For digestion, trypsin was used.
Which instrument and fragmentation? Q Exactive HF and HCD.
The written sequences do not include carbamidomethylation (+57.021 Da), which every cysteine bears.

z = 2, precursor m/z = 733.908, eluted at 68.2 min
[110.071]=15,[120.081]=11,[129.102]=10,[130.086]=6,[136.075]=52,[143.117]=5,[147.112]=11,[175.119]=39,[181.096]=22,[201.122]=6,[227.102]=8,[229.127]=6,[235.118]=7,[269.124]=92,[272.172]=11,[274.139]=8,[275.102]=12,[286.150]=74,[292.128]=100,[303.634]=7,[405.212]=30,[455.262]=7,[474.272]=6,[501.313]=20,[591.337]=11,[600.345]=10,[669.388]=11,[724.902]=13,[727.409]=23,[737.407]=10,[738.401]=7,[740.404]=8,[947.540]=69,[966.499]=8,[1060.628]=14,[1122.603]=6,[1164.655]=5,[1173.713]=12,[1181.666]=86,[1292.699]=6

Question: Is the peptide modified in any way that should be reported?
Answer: Negative.

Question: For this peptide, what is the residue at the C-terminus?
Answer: R = arginine.

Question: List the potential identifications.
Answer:
* ERPPFIPEGVVAR | 99%

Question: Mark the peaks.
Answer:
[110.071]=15 [unknown],[120.081]=11 [immonium F],[129.102]=10 [unknown],[130.086]=6 [unknown],[136.075]=52 [unknown],[143.117]=5 [unknown],[147.112]=11 [unknown],[175.119]=39 [y1],[181.096]=22 [unknown],[201.122]=6 [unknown],[227.102]=8 [internal PE],[229.127]=6 [y2-NH3],[235.118]=7 [unknown],[269.124]=92 [b2-NH3],[272.172]=11 [unknown],[274.139]=8 [unknown],[275.102]=12 [unknown],[286.150]=74 [b2],[292.128]=100 [unknown],[303.634]=7 [unknown],[405.212]=30 [unknown],[455.262]=7 [internal PPFI],[474.272]=6 [unknown],[501.313]=20 [y5],[591.337]=11 [y11(2+)],[600.345]=10 [unknown],[669.388]=11 [y12(2+)],[724.902]=13 [p-H2O(2+)],[727.409]=23 [y7],[737.407]=10 [unknown],[738.401]=7 [unknown],[740.404]=8 [b6],[947.540]=69 [unknown],[966.499]=8 [b8],[1060.628]=14 [unknown],[1122.603]=6 [b10],[1164.655]=5 [unknown],[1173.713]=12 [unknown],[1181.666]=86 [y11],[1292.699]=6 [b12]

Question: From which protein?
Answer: GTP-binding protein 4 (GTPBP4, Q9BZE4, Homo sapiens), residues 372 to 384.